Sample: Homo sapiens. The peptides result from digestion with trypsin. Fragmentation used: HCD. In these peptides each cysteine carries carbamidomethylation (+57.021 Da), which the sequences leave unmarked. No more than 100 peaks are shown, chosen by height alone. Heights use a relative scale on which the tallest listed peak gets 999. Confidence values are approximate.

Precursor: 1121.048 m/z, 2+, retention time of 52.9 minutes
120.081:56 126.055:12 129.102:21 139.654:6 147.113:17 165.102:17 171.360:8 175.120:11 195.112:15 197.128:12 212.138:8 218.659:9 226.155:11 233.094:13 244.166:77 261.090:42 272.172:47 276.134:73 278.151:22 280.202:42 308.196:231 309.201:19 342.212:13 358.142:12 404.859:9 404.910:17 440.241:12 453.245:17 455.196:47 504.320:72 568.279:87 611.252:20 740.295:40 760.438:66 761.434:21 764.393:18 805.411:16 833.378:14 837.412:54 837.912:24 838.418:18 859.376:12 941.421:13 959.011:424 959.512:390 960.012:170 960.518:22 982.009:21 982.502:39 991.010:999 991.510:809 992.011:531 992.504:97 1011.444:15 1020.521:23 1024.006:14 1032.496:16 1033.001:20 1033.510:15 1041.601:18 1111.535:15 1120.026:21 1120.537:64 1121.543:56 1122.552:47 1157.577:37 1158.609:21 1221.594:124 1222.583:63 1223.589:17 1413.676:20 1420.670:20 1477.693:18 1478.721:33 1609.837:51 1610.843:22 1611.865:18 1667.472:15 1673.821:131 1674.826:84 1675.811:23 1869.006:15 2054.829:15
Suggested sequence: MEPPLPVGAQPLATVEGM(+15.99)EMK (85%); else MEPPLPVGAQPLATVEGMEM(+15.99)K (15%)
These differ only in where the modification sits.
Modified residues: oxidation on M18
Formula: C97H161N23O31S3
Monoisotopic mass: 2240.0891 Da
Protein: Inositol polyphosphate 5-phosphatase OCRL (OCRL, Q01968)
Protein's organism: Homo sapiens
Measured neutral mass: 2240.081 Da
Interpreted peaks (first sequence):
ion	m/z
y(1) +K	147.11
y(2) +M	278.15
y(5) +GM(+15.99)E	611.25
y(6) +E	740.30
y(9) +ATV	1011.44
y(11) +PL	1221.59
y(13) +AQ	1420.67
y(14) +G	1477.69
y(16) +PV	1673.82
y(16)++	837.41
y(19)++ +PPL	991.01
b(2) +ME	261.09
b(3) +P	358.14
b(4) +P	455.20
b(5) +L	568.28
b(7) +PV	764.39
b(10) +GAQ	1020.52
y(1)-H2O	129.10
y(16)-CH4SO++	805.41
y(19)-CH4SO++	959.01
y(19)-H2O++	982.01
y(19)-NH3++	982.50
a(2)	233.09
internal-PP	195.11
internal-PV	197.13
internal-PPL	308.20
internal-PVGAQ	453.25
internal-PPLPV	504.32
internal-PPL iso1	309.20
y(16)++ iso1	837.91
y(16)++ iso2	838.42
y(19)-CH4SO++ iso1	959.51
y(19)-CH4SO++ iso2	960.01
y(19)-CH4SO++ iso3	960.52
y(19)++ iso1	991.51
y(19)++ iso2	992.01
y(19)++ iso3	992.50
y(16) iso1	1674.83